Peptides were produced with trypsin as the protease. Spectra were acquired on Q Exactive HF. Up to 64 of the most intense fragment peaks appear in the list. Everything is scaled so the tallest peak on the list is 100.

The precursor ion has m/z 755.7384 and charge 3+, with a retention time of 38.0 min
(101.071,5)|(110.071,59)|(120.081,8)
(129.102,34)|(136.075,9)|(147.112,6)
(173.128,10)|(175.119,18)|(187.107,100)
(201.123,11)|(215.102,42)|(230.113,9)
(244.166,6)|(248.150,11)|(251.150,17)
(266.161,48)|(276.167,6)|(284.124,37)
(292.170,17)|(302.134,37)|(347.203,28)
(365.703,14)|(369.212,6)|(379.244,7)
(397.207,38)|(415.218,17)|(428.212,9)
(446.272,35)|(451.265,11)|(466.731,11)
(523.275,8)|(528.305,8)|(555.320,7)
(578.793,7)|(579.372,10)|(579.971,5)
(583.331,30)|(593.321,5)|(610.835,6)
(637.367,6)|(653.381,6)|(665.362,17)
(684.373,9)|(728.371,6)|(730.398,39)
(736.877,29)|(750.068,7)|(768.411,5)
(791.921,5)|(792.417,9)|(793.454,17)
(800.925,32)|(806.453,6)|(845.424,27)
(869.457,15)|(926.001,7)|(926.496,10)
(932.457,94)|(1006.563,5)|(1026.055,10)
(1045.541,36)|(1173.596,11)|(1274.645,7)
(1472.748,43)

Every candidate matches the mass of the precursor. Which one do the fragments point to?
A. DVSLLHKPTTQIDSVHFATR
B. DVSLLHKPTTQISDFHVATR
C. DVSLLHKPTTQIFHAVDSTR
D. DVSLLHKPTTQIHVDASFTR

Answer: B

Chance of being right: 99%
Peak labels:
175.119,y1
276.167,y2
347.203,y3
446.272,y4
583.331,y5
292.170,y5++
730.398,y6
365.703,y6++
845.424,y7
932.457,y8
466.731,y8++
1045.541,y9
523.275,y9++
1173.596,y10
1274.645,y11
1472.748,y13
736.877,y13++
800.925,y14++
869.457,y15++
926.001,y16++
1026.055,y18++
684.373,y18+++
215.102,b2
302.134,b3
415.218,b4
528.305,b5
665.362,b6
793.454,b7
610.835,b11++
768.411,b14++
578.793,y10-NH3++
728.371,y13-NH3++
791.921,y14-H2O++
792.417,y14-NH3++
284.124,b3-H2O
397.207,b4-H2O
187.107,a2
637.367,a6
750.068,precursor-NH3+++
173.128,internal SL-CO
201.123,internal SL
230.113,internal TQ
251.150,internal LH
266.161,internal HK
379.244,internal LHK
428.212,internal PTTQ
451.265,internal SLLH
101.071,immonium Q
110.071,immonium H
120.081,immonium F
926.496,y16++ 13C